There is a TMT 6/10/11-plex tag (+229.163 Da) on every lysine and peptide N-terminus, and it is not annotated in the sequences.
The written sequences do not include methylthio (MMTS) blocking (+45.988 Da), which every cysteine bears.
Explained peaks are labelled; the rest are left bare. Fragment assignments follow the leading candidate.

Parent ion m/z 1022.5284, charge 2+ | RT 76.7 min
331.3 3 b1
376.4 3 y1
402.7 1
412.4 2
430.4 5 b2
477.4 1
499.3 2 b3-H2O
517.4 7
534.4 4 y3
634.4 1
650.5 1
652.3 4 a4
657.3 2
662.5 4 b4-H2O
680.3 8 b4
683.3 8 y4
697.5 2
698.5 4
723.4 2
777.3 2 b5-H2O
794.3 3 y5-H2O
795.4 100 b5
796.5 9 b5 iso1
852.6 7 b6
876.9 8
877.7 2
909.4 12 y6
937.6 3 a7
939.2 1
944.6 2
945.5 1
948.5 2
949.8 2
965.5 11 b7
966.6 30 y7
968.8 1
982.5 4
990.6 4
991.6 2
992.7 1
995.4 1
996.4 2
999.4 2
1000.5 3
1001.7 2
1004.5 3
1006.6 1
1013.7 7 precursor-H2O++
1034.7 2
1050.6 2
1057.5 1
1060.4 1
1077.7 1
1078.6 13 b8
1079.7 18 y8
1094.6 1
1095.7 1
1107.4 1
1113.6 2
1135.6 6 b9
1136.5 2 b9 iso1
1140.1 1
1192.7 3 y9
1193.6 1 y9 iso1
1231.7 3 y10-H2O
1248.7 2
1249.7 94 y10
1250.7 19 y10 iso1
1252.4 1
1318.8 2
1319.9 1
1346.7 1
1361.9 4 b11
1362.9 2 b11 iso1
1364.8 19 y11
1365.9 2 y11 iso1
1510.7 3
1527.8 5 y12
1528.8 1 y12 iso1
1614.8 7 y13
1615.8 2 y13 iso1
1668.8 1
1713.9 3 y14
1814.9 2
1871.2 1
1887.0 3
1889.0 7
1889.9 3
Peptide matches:
1. TVSYN[Deamidated]GILGPECGTK (99%)
PTMs: deamidation on N5
Formula: C83[13C]8H148N18[15N]2O28S2
Theoretical neutral mass: 2043.0422 Da
Precursor mass error: +0.0 ppm
Share of listed intensity explained: 80%
Backbone bonds with an ion: 12 of 14
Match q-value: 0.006
Protein match: Protein-glutamine gamma-glutamyltransferase 2 (TGM2, P21980)
Residues: 513-527
Species: Homo sapiens
Precursor neutral mass: 2043.042 Da
Order not fixed by the main ion series: P10-E11, G13-T14

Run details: Biological source: Homo sapiens. Peptides were produced with trypsin as the protease. Which instrument and fragmentation? Orbitrap Fusion Lumos and CID. Fragment tolerance: 0.5 m/z.